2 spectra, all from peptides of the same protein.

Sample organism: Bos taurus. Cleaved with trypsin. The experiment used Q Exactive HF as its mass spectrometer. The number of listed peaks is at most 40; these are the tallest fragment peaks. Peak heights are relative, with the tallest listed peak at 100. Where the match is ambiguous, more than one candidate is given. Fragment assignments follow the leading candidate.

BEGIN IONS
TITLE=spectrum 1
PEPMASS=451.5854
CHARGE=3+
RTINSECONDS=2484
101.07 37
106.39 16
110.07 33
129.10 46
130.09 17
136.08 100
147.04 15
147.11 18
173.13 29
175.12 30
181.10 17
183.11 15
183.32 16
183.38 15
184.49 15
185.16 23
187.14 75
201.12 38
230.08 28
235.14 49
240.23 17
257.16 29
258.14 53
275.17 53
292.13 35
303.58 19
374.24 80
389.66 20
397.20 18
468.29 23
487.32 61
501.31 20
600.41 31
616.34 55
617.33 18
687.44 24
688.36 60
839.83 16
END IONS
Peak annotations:
ion	m/z
y1 +K	147.11
y2 +Q	275.17
y3 +V	374.24
y4 +L	487.32
y5 +L	600.41
y6 +S	687.44
y1-H2O	129.10
y1-NH3	130.09
y2-H2O	257.16
y2-NH3	258.14
a2	235.14
immonium Q	101.07
immonium Y	136.08
First choice: VYQSSTSLLVQK 0.99

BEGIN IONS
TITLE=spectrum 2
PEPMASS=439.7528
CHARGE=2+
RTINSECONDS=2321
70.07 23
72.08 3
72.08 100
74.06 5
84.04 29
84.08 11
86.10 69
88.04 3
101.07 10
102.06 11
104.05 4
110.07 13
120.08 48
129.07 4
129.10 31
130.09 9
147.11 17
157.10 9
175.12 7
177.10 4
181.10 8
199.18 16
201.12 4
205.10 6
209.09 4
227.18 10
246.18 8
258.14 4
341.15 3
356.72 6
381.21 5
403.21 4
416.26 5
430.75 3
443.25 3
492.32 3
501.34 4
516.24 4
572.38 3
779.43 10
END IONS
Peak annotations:
ion	m/z
y1 +K	147.11
y2 +V	246.18
y4 +FV	492.32
y7 +GTE	779.43
b2 +VG	157.10
b3 +T	258.14
y1-NH3	130.09
y7-H2O++	381.21
b5-H2O	516.24
a2	129.10
p-H2O++	430.75
immonium V	72.08
immonium T	74.06
immonium E-H2O	84.04
immonium K-NH3	84.08
immonium E	102.06
immonium F	120.08
First choice: VGTEFVVK 0.99

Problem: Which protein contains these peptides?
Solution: Two pore channel 3 (TPC3, C4IXV8).

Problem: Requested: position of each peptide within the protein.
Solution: VGTEFVVK (316-323), VYQSSTSLLVQK (391-402).

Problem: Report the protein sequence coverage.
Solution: covered=20; length=768 residues; coverage=3%